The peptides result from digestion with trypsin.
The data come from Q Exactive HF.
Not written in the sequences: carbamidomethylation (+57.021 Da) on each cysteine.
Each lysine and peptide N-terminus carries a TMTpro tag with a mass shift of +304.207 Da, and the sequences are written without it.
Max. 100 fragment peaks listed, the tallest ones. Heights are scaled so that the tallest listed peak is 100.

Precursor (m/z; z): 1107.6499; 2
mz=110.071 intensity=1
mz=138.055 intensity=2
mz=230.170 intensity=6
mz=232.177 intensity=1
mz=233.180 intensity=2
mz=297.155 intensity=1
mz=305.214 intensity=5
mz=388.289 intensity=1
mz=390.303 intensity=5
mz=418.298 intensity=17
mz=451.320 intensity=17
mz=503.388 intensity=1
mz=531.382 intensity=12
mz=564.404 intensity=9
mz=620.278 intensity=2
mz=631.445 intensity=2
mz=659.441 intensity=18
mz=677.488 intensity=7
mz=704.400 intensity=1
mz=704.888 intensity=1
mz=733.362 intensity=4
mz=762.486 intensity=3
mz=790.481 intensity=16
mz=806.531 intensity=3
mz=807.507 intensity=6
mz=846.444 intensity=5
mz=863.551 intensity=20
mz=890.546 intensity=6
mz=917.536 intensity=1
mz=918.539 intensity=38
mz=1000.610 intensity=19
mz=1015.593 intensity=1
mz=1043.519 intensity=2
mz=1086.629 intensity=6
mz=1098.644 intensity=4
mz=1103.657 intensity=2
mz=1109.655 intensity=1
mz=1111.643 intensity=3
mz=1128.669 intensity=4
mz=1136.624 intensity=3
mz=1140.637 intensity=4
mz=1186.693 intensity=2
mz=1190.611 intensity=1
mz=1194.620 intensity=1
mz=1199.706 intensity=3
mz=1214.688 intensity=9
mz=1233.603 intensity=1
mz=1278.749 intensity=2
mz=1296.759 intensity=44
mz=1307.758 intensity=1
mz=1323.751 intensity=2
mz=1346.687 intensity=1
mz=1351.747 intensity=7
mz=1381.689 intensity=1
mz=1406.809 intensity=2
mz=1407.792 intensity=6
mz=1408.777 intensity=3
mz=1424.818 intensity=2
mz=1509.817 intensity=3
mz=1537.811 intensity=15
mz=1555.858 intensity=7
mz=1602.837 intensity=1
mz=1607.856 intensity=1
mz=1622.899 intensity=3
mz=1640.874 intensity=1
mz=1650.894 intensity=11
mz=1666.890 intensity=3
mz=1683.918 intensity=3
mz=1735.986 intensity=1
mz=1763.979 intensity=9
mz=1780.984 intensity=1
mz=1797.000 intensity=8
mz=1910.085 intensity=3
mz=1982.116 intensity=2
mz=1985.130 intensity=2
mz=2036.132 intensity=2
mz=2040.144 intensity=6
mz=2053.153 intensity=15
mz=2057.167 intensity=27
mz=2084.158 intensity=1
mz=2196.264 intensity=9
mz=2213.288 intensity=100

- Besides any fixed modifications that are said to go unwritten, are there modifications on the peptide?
  No reportable modification.

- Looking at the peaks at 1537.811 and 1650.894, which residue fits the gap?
  The gap amounts to 113.083; the matching residue is leucine or isoleucine (L/I) at residue mass 113.084.

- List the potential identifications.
  LLQMQPAQHGEIIK
Conf.: 99%
Could also be: none found

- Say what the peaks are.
  451.320: y1
564.404: y2
677.488: y3
806.531: y4
863.551: y5
1000.610: y6
1128.669: y7
1199.706: y8
1296.759: y9
1424.818: y10
1555.858: y11
1683.918: y12
1797.000: y13
418.298: b1
531.382: b2
659.441: b3
790.481: b4
918.539: b5
1015.593: b6
1086.629: b7
1214.688: b8
1351.747: b9
1408.777: b10
704.888: b10(2+)
1537.811: b11
1650.894: b12
1763.979: b13
1111.643: y7-NH3
1278.749: y9-H2O
1406.809: y10-H2O
1407.792: y10-NH3
704.400: y10-NH3(2+)
1666.890: y12-NH3
390.303: a1
503.388: a2
631.445: a3
762.486: a4
890.546: a5
1186.693: a8
1323.751: a9
1509.817: a11
1622.899: a12
1735.986: a13
1098.644: precursor-H2O(2+)
297.155: internal QPA
620.278: internal PAQHGE
110.071: immonium H
305.214: whole tag

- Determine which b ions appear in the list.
  b1, b2, b3, b4, b5, b6, b7, b8, b9, b10, b11, b12 and b13.

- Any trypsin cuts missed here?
  No.

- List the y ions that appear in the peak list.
  y1, y2, y3, y4, y5, y6, y7, y8, y9, y10, y11, y12 and y13.